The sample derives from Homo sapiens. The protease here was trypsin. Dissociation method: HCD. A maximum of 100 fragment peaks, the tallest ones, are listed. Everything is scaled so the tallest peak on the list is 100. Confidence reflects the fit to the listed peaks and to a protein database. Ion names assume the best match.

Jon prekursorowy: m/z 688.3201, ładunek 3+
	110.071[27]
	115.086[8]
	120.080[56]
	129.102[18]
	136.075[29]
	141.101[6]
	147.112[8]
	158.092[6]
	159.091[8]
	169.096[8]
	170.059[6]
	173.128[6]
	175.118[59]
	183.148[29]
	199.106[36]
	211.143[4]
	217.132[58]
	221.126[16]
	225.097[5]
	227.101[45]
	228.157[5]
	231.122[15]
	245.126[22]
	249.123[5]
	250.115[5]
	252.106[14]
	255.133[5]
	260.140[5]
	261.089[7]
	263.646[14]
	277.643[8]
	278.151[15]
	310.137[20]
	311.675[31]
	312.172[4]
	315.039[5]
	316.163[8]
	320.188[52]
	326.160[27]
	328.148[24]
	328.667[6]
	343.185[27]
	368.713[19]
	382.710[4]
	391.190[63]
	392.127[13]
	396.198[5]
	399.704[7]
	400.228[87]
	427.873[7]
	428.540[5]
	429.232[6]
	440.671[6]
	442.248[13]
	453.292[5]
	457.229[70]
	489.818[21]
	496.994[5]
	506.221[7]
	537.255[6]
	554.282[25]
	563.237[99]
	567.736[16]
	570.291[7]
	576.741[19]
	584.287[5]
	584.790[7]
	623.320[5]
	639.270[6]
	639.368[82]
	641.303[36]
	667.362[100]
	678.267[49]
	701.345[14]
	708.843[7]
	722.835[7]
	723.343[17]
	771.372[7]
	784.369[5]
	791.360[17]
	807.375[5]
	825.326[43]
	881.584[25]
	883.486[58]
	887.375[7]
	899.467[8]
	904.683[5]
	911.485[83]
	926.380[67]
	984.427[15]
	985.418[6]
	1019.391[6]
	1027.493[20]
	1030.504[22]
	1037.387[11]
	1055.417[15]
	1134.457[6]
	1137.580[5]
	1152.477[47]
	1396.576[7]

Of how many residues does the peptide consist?
Residue count: 17.

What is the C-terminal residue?
R, arginine.

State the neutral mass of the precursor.
2061.938 Da, found by subtracting 1.00728 from the m/z and multiplying the difference by 3.

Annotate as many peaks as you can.
y1 +R (175.118); y3 +TD (391.190); y4 +D (506.221); y5 +G (563.237); y6 +D (678.267); y7 +F (825.326); y8 +T (926.380); y9 +E (1055.417); y10 +P (1152.477); y10 2+ (576.741); y12 +PF (1396.576); b2 +WR (343.185); b3 +N (457.229); b4 +P (554.282); b4 2+ (277.643); b5 +I (667.362); b6 2+ +P (382.710); b7 +F (911.485); b9 +PE (1137.580); y1-NH3 (158.092); y10-H2O (1134.457); y10-H2O 2+ (567.736); b2-NH3 (326.160); b4-NH3 (537.255); a3 (429.232); a5 (639.368); a7 (883.486); int(PI-CO) (183.148); int(PE-CO) (199.106); int(PI) (211.143); int(PF-CO) (217.132); int(TF-CO) (221.126); int(PE) (227.101); int(PF) (245.126); int(TF) (249.123); int(PET-H2O) (310.137); int(PET) (328.148); immonium F (120.080); immonium W (159.091)

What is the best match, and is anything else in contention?
WRNPIPFPETFDGDTDR [0.99]

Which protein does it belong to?
Retrotransposon Gag-like protein 8A (RTL8A, Q9BWD3), residues 23 to 39; number of other genes with the same peptide: 2.

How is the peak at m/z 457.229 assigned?
mz=457.229; ion=b3; description=the first 3 residues (WRN), charge 1+

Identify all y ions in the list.
y1, y3, y4, y5, y6, y7, y8, y9, y10 and y12.

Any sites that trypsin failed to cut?
Cleavage did not occur after R2; the total is 1.